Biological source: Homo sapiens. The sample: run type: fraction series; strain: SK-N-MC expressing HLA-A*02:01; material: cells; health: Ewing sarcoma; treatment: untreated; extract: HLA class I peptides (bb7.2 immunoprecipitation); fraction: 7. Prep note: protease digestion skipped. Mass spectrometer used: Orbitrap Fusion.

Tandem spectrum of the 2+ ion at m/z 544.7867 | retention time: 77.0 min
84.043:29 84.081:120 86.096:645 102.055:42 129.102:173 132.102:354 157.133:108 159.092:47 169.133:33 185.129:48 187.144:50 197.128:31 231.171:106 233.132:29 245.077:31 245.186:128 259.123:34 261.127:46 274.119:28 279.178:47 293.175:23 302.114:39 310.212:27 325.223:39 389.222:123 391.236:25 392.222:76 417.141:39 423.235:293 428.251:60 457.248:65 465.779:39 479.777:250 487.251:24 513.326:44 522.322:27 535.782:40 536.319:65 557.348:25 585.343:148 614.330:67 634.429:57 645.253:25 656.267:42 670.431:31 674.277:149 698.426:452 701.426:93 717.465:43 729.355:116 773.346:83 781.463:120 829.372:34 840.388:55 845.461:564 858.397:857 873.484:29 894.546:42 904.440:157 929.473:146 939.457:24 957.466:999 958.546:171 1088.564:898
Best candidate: ALKDWDEVL, firm
Mods: none; Molecular formula: C50H77N11O16; Theoretical neutral mass: 1087.5550 Da; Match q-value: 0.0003; Source protein: snRNA-activating protein complex subunit 1 (SNAPC1, Q16533); Location: 100-108; Taxon: Homo sapiens
Annotation:
  84.043 imm(E-H2O)
  84.081 imm(K-NH3)
  86.096 imm(L/I)
  102.055 imm(E)
  132.102 y1
  157.133 a2
  159.092 imm(W)
  185.129 b2
  231.171 y2
  245.077 int DE
  274.119 int DW-CO
  302.114 int DW
  417.141 int DWD
  428.251 b4
  535.782 parent-H2O++
  614.330 b5
  729.355 b6
  840.388 b7-H2O
  858.397 b7
  904.440 y7
  929.473 a8
  939.457 b8-H2O
  957.466 b8
  1088.564 parent